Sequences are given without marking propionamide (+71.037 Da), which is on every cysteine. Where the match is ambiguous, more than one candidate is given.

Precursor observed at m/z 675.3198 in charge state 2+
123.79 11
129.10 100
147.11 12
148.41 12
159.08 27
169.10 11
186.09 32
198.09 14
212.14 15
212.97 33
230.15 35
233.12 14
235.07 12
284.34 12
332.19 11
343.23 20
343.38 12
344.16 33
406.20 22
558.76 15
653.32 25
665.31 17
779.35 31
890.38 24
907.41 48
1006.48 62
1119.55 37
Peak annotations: 129.10 = y_1-H2O; 1006.48 = y_10; 907.41 = y_9; 344.16 = b_4; 186.09 = int(GQ); 779.35 = y_8; 159.08 = b_2; 890.38 = y_9-NH3; 406.20 = y_4; 665.31 = y_7; 558.76 = y_11-H2O++; 198.09 = b_3-H2O; 147.11 = y_1
Call: ASGQVQNSTASGDK 99%
Molecular formula: C52H88N18O24
Precursor mass error: +2.3 ppm
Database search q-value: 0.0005
Protein match: ADP-ribosylation factor GTPase-activating protein 1 (ARFGAP1, F1MI54)
Observed mass: 1348.625 Da
Order taken from the database: A1-S2, G3-Q4, S8-A10, S11-D13

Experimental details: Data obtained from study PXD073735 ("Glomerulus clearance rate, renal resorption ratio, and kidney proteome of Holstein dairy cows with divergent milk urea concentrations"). The sample is from Bos taurus. Conditions of this sample: strain: German Holstein; material: kidney cortex and medulla; medium: total mixed ration, 15% crude protein. The protein sample was treated with trypsin for digestion. These spectra were measured on Q Exactive HF.